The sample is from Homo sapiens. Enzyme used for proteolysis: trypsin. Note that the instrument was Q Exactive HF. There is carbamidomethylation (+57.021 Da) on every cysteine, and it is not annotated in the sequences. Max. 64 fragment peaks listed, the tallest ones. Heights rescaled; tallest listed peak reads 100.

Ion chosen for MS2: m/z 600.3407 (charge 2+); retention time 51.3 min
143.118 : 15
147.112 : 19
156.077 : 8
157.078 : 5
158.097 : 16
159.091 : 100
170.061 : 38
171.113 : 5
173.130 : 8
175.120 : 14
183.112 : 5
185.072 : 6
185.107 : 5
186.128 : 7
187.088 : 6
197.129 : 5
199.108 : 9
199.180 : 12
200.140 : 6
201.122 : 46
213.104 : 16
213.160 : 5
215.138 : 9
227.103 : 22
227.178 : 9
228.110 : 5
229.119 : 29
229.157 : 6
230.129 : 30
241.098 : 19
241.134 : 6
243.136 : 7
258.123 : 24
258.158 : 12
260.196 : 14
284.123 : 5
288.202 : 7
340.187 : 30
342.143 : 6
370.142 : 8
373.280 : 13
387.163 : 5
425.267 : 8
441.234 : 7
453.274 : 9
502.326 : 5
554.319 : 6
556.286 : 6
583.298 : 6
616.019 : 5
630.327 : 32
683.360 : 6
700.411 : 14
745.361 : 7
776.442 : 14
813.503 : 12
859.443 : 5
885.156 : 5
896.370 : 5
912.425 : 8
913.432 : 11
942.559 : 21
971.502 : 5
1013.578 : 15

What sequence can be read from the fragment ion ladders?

The 2+ precursor at m/z 600.3407 corresponds to a neutral mass of 1198.667 Da.

Take water plus a proton (19.018) as the start and read the y series from the C-terminus:
y1 147.112: +128.094 = K
y2 260.196: +113.084 = L/I
y3 373.280: +113.084 = L/I
y4 502.326: +129.046 = E
y6 700.411: +198.085 = possibly P + T
y7 813.503: +113.092 = L/I
y8 942.559: +129.056 = E
y9 1013.578: +71.019 = A
Delta mass, final y ion to intact peptide (MH+): 186.10 = W

The b ladder begins at 1.007 (a proton) and is read from the N-terminus:
b2 258.123: +257.116 = possibly A + W, or E + Q
b3 387.163: +129.040 = E

These steps get as far as WAEL{198.085}ELLK, leaving the gaps open. Mass does not tell L from I, so L stands for either.

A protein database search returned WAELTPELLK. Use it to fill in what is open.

Gap 198.085 -> TP (198.100)
The peptide's calculated mass is 1198.660 Da.

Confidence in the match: confident
Ion assignments: y1 at 147.112, W immonium at 159.091, a2 at 230.129, b2 at 258.123, y2 at 260.196, int PEL at 340.187, y3 at 373.280, b3 at 387.163, int ELTP at 441.234, y4 at 502.326, b5-H2O at 583.298, y6 at 700.411, y7 at 813.503, y8 at 942.559, y9 at 1013.578